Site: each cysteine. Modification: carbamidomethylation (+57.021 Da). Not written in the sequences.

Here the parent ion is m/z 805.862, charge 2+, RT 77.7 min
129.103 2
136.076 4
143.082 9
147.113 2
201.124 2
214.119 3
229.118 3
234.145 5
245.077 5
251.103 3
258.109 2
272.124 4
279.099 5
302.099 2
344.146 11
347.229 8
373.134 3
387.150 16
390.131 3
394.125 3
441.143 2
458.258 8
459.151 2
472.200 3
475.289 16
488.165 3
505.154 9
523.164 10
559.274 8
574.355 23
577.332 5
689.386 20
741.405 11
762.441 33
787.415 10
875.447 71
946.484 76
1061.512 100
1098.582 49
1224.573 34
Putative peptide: (+43.01)-VEDYDAADDVQLSK 0.90
Molecular formula: C67H103N17O29
Calculated mass: 1609.7108 Da
Share of listed intensity explained: 73%
Bonds covered: 12 of 13
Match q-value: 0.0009
Measured neutral mass: 1609.709 Da
Annotated peaks: {"129.103": "y1-18", "136.076": "Imm-Y", "143.082": "b1", "147.113": "y1", "201.124": "int(LS)", "234.145": "y2", "245.077": "int(ED)", "251.103": "int(DY-28)", "258.109": "int(DAA)", "272.124": "b2", "279.099": "int(DY)", "302.099": "int(ADD)", "347.229": "y3", "373.134": "int(DAAD)", "387.150": "b3", "394.125": "int(DYD)", "458.258": "y4-17", "475.289": "y4", "523.164": "int(EDYD)", "574.355": "y5", "689.386": "y6", "875.447": "y8", "946.484": "y9", "1061.512": "y10", "1224.573": "y11"}

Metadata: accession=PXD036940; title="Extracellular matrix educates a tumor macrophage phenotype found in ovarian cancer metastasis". This sample is of Homo sapiens origin. Sample details: clinical group: ovarian cancer metastasis; extract: ECM enrichment, urea solubilization, trypsin digest. Enzyme: trypsin. Mass spectrometer used: Q Exactive.